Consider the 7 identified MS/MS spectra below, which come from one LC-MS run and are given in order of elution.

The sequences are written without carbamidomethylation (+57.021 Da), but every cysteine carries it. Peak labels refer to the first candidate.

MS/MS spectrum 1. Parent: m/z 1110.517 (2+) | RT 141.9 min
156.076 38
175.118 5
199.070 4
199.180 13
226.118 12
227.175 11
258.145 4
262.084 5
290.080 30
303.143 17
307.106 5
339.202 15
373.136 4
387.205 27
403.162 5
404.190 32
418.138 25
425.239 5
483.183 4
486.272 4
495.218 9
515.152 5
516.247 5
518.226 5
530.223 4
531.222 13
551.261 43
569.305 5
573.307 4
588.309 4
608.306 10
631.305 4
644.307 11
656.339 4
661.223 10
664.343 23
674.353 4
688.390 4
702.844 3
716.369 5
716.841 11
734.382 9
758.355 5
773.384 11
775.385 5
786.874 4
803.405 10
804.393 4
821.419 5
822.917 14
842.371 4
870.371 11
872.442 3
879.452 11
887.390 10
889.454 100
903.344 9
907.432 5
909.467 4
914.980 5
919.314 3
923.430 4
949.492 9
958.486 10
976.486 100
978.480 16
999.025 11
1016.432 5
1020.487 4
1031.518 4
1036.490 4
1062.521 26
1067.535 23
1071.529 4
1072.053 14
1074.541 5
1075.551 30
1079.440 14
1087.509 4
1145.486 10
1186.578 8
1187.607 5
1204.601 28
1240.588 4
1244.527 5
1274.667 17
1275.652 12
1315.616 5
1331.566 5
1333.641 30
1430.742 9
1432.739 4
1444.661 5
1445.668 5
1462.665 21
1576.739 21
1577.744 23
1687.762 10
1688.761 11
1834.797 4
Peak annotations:
- y1 +H, 156.076
- y2 +F, 303.143
- y3 +T, 404.190
- y4 +F, 551.261
- y5 +L, 664.343
- y7 +PQ, 889.454
- y8 +S, 976.486
- y9 +V, 1075.551
- y10 +E, 1204.601
- y11 +E, 1333.641
- y12 +E, 1462.665
- y13 +N, 1576.739
- b2 +LL, 227.175
- b3 +C, 387.205
- b4 +E, 516.247
- b5 +Q, 644.307
- b6 +N, 758.355
- b7 +E, 887.390
- b8 +E, 1016.432
- b9 +E, 1145.486
- b10 +V, 1244.527
- b11 +S, 1331.566
- y6-17, 775.385
- y8-18, 958.486
- y10-18, 1186.578
- y11-18, 1315.616
- y12-18, 1444.661
- y12-17, 1445.668
- y14-17, 1687.762
- b7-17, 870.371
- a2, 199.180
- int(PQ), 226.118
- int(CE-28), 262.084
- int(CE), 290.080
- int(PQL), 339.202
- int(NEE), 373.136
- int(LCE), 403.162
- int(CEQ), 418.138
- int(PQLF), 486.272
- int(LCEQ), 531.222
- int(PQLFTF), 734.382
- y13 13C, 1577.744
- y14-17 13C, 1688.761
Leading candidate: LLCEQNEEEVSPQLFTFH (confident, 99%)
PTMs: only the fixed ones
Share of listed intensity explained: 66%
Residues the ladder does not order: P12-Q13

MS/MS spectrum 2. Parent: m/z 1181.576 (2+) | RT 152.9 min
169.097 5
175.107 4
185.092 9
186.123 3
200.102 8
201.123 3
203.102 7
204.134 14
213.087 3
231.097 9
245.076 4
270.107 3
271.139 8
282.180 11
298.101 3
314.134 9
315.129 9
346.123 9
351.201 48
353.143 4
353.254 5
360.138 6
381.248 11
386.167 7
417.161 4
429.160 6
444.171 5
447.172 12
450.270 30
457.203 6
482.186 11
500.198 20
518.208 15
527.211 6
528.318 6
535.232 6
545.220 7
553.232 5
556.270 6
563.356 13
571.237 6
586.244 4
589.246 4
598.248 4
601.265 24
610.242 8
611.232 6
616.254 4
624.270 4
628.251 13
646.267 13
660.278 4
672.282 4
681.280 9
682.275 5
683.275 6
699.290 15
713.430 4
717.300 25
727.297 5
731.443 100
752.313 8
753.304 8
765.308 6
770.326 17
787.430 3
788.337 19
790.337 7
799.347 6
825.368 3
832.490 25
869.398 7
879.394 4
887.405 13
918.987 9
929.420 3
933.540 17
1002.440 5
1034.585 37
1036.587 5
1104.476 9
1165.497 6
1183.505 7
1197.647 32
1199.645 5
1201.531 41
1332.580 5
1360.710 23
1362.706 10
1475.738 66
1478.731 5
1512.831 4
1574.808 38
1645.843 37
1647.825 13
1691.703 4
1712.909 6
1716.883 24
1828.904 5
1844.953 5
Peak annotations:
- y2 +GK, 204.134
- y3 +F, 351.201
- y4 +V, 450.270
- y5 +L, 563.356
- y7 +PA, 731.443
- y8 +T, 832.490
- y9 +T, 933.540
- y10 +T, 1034.585
- y11 +Y, 1197.647
- y12 +Y, 1360.710
- y13 +D, 1475.738
- y14 +V, 1574.808
- y15 +A, 1645.843
- y16 +A, 1716.883
- y17 +Q, 1844.953
- b2 +TT, 203.102
- b4 +ED, 447.172
- b5 +A, 518.208
- b6 +Q, 646.267
- b7 +A, 717.300
- b8 +A, 788.337
- b9 +V, 887.405
- b10 +D, 1002.440
- b11 +Y, 1165.497
- y2-18, 186.123
- b2-18, 185.092
- b3-18, 314.134
- b4-18, 429.160
- b5-18, 500.198
- b6-18, 628.251
- b7-18, 699.290
- b8-18, 770.326
- b9-18, 869.398
- a2, 175.107
- int(PA), 169.097
- int(AQ), 200.102
- int(TE-18), 213.087
- int(TE), 231.097
- int(ED), 245.076
- int(AQA), 271.139
- int(PAL), 282.180
- int(DAQ), 315.129
- int(TED), 346.123
- int(PALV), 381.248
- int(DAQA), 386.167
- int(TEDA), 417.161
- int(EDAQ), 444.171
- int(PALVF), 528.318
Leading candidate: TTEDAQAAVDYYTTTPALVFGK (confident, 99%)
PTMs: none
Share of listed intensity explained: 71%
Residues the ladder does not order: E3-D4, P16-A17, G21-K22

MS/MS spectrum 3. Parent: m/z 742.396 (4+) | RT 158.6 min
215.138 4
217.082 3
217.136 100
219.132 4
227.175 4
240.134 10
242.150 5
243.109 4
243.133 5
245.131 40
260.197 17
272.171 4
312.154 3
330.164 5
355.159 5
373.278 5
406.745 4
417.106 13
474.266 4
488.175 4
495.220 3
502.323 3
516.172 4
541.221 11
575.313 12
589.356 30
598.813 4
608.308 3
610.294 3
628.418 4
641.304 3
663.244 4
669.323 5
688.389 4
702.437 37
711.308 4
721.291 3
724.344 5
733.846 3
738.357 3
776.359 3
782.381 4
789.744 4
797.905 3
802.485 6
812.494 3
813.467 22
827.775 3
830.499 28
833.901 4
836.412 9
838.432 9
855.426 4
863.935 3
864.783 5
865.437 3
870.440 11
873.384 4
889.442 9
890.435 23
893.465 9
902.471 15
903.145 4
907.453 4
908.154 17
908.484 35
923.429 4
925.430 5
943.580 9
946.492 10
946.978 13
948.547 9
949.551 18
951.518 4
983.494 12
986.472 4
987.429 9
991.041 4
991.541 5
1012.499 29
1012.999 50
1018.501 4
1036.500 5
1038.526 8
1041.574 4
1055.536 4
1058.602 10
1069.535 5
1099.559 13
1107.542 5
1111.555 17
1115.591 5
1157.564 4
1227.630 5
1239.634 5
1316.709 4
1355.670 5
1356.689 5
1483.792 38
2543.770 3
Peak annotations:
- y2 +LK, 260.197
- y3 +I, 373.278
- y4 +E, 502.323
- y5 +S, 589.356
- y6 +L, 702.437
- y7 +Q, 830.499
- y8 +L, 943.580
- y9 +D, 1058.602
- y19^2, 991.041
- y20^2 +T, 1041.574
- y26^3, 908.154
- b2 +MI, 245.131
- b7, 738.357
- b9 +FT, 986.472
- b10 +L, 1099.559
- b12 +GA, 1227.630
- b13 +Q, 1355.670
- b14 +K, 1483.792
- b20^2, 1012.499
- b25^3, 865.437
- y7-18, 812.494
- y7-17, 813.467
- y7-18^2, 406.745
- a2, 217.136
- int(TL), 215.138
- int(SE), 217.082
- int(II), 227.175
- int(PAA), 240.134
- int(LQ), 242.150
- int(IE), 243.133
- int(LSE-18), 312.154
- int(LSE), 330.164
- int(PAAD), 355.159
- int(PAADAD), 541.221
- y26^3 13C, 908.484
- y19^2 13C, 991.541
- b20^2 13C, 1012.999
Leading candidate: MIIEGGHFTLGAQKPAADADLQLSEILK (confident, 99%)
PTMs: none
Share of listed intensity explained: 60%
Residues the ladder does not order: M1-I2, I3-H7, G11-A12, P15-A19, L27-K28

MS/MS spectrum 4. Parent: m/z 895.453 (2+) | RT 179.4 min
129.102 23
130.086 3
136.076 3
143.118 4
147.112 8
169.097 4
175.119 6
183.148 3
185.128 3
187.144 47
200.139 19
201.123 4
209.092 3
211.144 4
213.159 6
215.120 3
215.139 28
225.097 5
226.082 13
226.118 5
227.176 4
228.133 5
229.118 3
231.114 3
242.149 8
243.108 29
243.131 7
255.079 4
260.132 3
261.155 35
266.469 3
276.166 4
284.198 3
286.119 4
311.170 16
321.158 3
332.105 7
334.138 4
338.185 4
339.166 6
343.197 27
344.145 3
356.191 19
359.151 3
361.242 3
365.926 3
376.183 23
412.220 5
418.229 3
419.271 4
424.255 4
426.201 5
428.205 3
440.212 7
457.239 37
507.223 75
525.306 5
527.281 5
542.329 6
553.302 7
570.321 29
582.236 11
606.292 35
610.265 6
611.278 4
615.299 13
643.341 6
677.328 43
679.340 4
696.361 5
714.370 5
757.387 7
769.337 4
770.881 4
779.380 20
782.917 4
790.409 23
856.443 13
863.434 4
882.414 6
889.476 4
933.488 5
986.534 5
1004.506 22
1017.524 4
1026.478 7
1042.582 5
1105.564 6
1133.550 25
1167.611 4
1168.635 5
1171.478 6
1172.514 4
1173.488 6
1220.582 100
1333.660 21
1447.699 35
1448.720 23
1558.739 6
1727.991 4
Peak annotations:
- y1 +K, 147.112
- y2 +N, 261.155
- y3 +D, 376.183
- y4 +M, 507.223
- y5 +V, 606.292
- y6 +A, 677.328
- y7 +L, 790.409
- y8 +V, 889.476
- y9 +D, 1004.506
- y10 +E, 1133.550
- y11 +S, 1220.582
- y12 +I, 1333.660
- y13 +N, 1447.699
- b2 +TL, 215.139
- b3 +Q, 343.197
- b4 +N, 457.239
- b5 +I, 570.321
- y1-18, 129.102
- y1-17, 130.086
- y14-17, 1558.739
- y14-18^2, 779.380
- b4-17, 440.212
- b5-17, 553.302
- a2, 187.144
- a5, 542.329
- int(LA), 185.128
- int(NI-28), 200.139
- int(IS), 201.123
- int(VL), 213.159
- int(NI), 228.133
- int(VM), 231.114
- int(LQ), 242.149
- int(QN), 243.108
- int(VLA), 284.198
- int(EDV), 344.145
- int(LQN), 356.191
Leading candidate: TLQNISEDVLAVMDNK (confident, 99%)
PTMs: none
Share of listed intensity explained: 69%
Residues the ladder does not order: T1-L2

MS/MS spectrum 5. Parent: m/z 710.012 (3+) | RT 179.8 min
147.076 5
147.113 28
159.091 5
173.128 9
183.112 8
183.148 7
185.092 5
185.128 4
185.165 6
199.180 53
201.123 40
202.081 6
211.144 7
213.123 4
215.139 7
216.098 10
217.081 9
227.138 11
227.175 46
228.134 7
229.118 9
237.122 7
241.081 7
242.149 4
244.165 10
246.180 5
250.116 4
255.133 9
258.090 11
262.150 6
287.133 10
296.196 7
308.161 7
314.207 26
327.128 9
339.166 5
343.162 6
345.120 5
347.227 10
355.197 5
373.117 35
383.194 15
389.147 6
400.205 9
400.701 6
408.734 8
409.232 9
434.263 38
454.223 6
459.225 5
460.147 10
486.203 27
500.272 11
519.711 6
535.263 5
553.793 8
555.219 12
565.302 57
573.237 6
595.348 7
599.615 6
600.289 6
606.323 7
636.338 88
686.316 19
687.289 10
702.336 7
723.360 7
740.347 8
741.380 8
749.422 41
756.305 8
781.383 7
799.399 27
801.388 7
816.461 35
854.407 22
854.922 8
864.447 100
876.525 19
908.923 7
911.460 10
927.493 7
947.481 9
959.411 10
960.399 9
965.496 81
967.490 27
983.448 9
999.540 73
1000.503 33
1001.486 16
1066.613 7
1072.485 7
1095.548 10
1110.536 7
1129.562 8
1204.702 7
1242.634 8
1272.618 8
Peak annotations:
- y1 +K, 147.113
- y2 +V, 246.180
- y3 +T, 347.227
- y4 +S, 434.263
- y5 +M, 565.302
- y6 +A, 636.338
- y7 +L, 749.422
- y8 +D, 864.447
- y9 +T, 965.496
- b2 +IL, 227.175
- b3 +S, 314.207
- b6 +PCD, 686.316
- b7 +L, 799.399
- y9-18, 947.481
- b3-18, 296.196
- b7-18, 781.383
- b9-17, 983.448
- a2, 199.180
- int(LS-28), 173.128
- int(LS-18), 183.112
- int(SP), 185.092
- int(LA), 185.128
- int(LS), 201.123
- int(SN), 202.081
- int(TD), 217.081
- int(DL), 229.118
- int(PC), 258.090
- int(SPC), 345.120
- int(PCD), 373.117
- int(CDL), 389.147
- int(SPCD), 460.147
- int(PCDL), 486.203
Leading candidate: ILSPCDLSNYTDLAMSTVK (confident, 99%)
PTMs: only the fixed ones
Share of listed intensity explained: 55%
Residues the ladder does not order: P4-D6, S8-Y10

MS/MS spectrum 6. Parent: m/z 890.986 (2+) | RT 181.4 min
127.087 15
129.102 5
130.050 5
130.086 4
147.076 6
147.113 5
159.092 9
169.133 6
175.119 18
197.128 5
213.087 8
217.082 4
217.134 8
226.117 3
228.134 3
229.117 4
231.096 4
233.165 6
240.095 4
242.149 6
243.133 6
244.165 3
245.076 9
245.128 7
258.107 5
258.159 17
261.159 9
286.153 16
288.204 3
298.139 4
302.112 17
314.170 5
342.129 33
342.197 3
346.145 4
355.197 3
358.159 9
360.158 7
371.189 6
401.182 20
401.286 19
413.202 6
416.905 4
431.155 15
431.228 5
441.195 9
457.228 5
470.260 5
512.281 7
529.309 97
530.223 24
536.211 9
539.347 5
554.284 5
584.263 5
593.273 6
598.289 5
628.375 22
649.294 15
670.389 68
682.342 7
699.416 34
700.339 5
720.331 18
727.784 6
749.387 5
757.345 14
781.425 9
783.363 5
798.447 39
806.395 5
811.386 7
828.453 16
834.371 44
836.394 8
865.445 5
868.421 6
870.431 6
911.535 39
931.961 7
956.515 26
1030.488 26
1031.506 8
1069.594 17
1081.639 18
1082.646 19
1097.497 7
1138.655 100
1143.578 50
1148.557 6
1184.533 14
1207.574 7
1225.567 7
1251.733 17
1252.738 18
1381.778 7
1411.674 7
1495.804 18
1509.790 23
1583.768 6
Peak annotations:
- y1 +R, 175.119
- y2 +I, 288.204
- y3 +I, 401.286
- y6 +PGD, 670.389
- y7 +Q, 798.447
- y8 +I, 911.535
- y10 +GL, 1081.639
- y11 +G, 1138.655
- y12 +I, 1251.733
- y14 +DE, 1495.804
- b2 +VW, 286.153
- b3 +D, 401.182
- b4 +E, 530.223
- b6 +IG, 700.339
- b7 +G, 757.345
- b8 +L, 870.431
- y7-17, 781.425
- a2, 258.159
- int(IGG), 228.134
- int(DEI), 358.159
- int(WDE), 431.155
- Imm-W, 159.092
- y10 13C, 1082.646
- y12 13C, 1252.738
Leading candidate: VWDEIGGLIQPGDIIR (confident, 99%)
PTMs: none
Share of listed intensity explained: 39%
Residues the ladder does not order: V1-W2, P11-D13

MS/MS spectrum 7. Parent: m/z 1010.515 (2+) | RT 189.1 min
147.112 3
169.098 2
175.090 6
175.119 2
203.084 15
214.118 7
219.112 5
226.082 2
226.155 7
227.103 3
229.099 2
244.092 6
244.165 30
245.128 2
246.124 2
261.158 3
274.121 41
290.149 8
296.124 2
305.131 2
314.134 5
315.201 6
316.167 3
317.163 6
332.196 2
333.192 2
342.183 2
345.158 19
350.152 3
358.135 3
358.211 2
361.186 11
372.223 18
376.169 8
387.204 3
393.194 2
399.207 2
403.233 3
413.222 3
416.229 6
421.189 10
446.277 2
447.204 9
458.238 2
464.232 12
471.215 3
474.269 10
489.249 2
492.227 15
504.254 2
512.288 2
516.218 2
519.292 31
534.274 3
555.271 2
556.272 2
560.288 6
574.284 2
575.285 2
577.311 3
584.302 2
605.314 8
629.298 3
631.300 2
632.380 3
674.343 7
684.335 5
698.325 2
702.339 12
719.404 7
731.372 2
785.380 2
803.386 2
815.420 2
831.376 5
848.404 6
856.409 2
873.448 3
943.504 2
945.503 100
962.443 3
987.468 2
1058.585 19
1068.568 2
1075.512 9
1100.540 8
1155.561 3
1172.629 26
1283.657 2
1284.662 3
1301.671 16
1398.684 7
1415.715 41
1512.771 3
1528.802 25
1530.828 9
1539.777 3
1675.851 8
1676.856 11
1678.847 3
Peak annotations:
- y1 +K, 147.112
- y2 +P, 244.165
- y3 +A, 315.201
- y4 +G, 372.223
- y5 +F, 519.292
- y6 +I, 632.380
- y7 +S, 719.404
- y9 +PE, 945.503
- y10 +L, 1058.585
- y11 +N, 1172.629
- y12 +E, 1301.671
- y13 +N, 1415.715
- y14 +L, 1528.802
- y15 +F, 1675.851
- b2 +MA, 203.084
- b3 +A, 274.121
- b4 +A, 345.158
- b5 +F, 492.227
- b6 +L, 605.314
- b9 +NEN, 962.443
- b10 +L, 1075.512
- y2-18, 226.155
- y12-18, 1283.657
- y13-17, 1398.684
- b8-17, 831.376
- a2, 175.090
- a3, 246.124
- a4, 317.163
- a5, 464.232
- a6, 577.311
- int(AP), 169.098
- int(AAA), 214.118
- int(AF), 219.112
- int(NE-18), 226.082
- int(PE), 227.103
- int(NE), 244.092
- int(FL), 261.158
- int(AAF), 290.149
- int(PES-18), 296.124
- int(PES), 314.134
- int(AFL), 332.196
- int(NEN), 358.135
- int(AAAF), 361.186
- int(AAFL), 403.233
- int(LNEN), 471.215
- int(PESIF), 574.284
- y12-18 13C, 1284.662
- y15 13C, 1676.856
Leading candidate: MAAAFLNENLPESIFGAPK (confident, 99%)
PTMs: none
Share of listed intensity explained: 76%
Residues the ladder does not order: M1-A2, P11-E12

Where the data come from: The sample material stems from Homo sapiens. Sample details: strain: K562; treatment: none (nuclear proteome); extract: nuclear extract, FASP digest; method: label-free, SAX fractionation; fraction: SAX pH 3. The peptide ions were fragmented by HCD.